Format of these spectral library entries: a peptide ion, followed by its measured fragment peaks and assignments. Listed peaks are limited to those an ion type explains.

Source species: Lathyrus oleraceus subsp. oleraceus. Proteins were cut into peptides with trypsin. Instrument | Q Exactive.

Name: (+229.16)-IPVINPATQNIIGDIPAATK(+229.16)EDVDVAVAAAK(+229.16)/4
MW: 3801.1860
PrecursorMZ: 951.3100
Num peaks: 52
141.102 5 PA-CO internal
169.097 9 PA internal
200.139 4 IN-CO internal
212.103 4 NP internal
228.134 7 IN internal
230.113 6 TQ internal
230.170 37 tag ion
243.108 5 QN internal
252.134 13 PAT-H2O internal
270.145 6 PAT internal
286.139 8 IGD internal
315.259 13 a1
343.254 38 b1
344.156 6 TQN internal
376.275 21 y1
424.255 7 PVIN internal
440.307 4 b2
447.313 19 y2
511.380 5 a3
512.246 8 PATQN internal
518.352 18 y3
539.375 28 b3
589.386 22 y4
624.464 4 a4
625.329 4 PATQNI internal
652.459 35 b4
688.455 10 y5
738.508 5 a5
759.492 8 y6
766.502 100 b5
858.560 9 y7
863.554 13 b6
906.597 4 a7
917.564 5 b7-NH3
934.592 25 b7
973.589 4 y8
1017.631 7 b8-H2O
1035.640 12 b8
1072.659 6 y9
1145.685 6 b9-H2O
1187.682 4 y10
1259.721 7 b10-H2O
1277.743 17 b10
1390.827 18 b11
1775.022 6 y13
1846.065 7 y14
1996.152 4 y16-H2O
2014.150 56 y16
2127.245 10 y17
2242.275 5 y18
2299.292 15 y19
2412.375 12 y20
Conf.: 0.99